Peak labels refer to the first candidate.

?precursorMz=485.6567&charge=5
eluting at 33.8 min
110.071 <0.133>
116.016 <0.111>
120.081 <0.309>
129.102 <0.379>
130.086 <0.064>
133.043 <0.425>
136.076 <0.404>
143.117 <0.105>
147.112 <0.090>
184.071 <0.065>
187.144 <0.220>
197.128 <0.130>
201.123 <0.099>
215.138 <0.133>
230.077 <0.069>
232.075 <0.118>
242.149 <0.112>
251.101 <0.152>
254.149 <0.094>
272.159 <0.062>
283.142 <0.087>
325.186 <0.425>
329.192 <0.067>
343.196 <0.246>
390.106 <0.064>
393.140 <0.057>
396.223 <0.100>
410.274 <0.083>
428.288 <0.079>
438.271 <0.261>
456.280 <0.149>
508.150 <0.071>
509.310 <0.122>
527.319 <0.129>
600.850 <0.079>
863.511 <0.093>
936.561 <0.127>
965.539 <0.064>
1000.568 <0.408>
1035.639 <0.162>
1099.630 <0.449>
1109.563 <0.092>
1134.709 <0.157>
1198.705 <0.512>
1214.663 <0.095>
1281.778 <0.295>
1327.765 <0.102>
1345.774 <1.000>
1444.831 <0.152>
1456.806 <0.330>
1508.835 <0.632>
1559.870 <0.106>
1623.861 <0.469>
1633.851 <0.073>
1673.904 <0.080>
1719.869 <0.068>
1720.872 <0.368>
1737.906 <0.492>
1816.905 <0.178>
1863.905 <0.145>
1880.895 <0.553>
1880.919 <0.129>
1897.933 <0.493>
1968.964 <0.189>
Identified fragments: [(147.112, "y1 +K"), (863.511, "y7"), (1000.568, "y8 +H"), (1099.630, "y9 +V"), (1198.705, "y10 +V"), (1345.774, "y11 +F"), (1508.835, "y12 +Y"), (1623.861, "y13 +D"), (1737.906, "y14 +N"), (1897.933, "y15 +C(cam)"), (1968.964, "y16 +A"), (242.149, "b3 +AGL"), (343.196, "b4 +T"), (456.280, "b5 +I"), (527.319, "b6 +A"), (129.102, "y1-H2O"), (130.086, "y1-NH3"), (1035.639, "y9-CH4SO"), (1134.709, "y10-CH4SO"), (1281.778, "y11-CH4SO"), (1444.831, "y12-CH4SO"), (1559.870, "y13-CH4SO"), (1673.904, "y14-CH4SO"), (1720.872, "y14-NH3"), (1880.919, "y15-NH3"), (325.186, "b4-H2O"), (438.271, "b5-H2O"), (509.310, "b6-H2O"), (428.288, "a5"), (187.144, "int LT-CO"), (197.128, "int LT-H2O"), (215.138, "int LT"), (230.077, "int ND"), (232.075, "int AC(cam)"), (254.149, "int GLT-H2O"), (272.159, "int GLT"), (390.106, "int C(cam)ND"), (393.140, "int NDY"), (110.071, "imm. H"), (120.081, "imm. F"), (133.043, "imm. C(cam)"), (136.076, "imm. Y")]
Sequence: AGLTIAC(cam)NDYFVVHM(ox)KQKGKK
Confidence: firm, 99%
Alternatives: n/a
Modifications: carbamidomethylation on C7 and oxidation on M15; Monoisotopic mass: 2423.2454 Da; Precursor error: +0.7 ppm; Matched intensity: 79%; Backbone bonds with an ion: 13 of 20; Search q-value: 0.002; Source protein: Protein S100-A10 (S100A10, P60903); Protein positions: 77-97; Precursor neutral mass: 2423.247 Da; Order taken from the database: A1-L3, M15-K20

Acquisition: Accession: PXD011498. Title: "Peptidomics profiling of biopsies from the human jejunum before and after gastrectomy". The specimen is from Homo sapiens. These are peptides measured without any protease digest. Instrument = Q Exactive.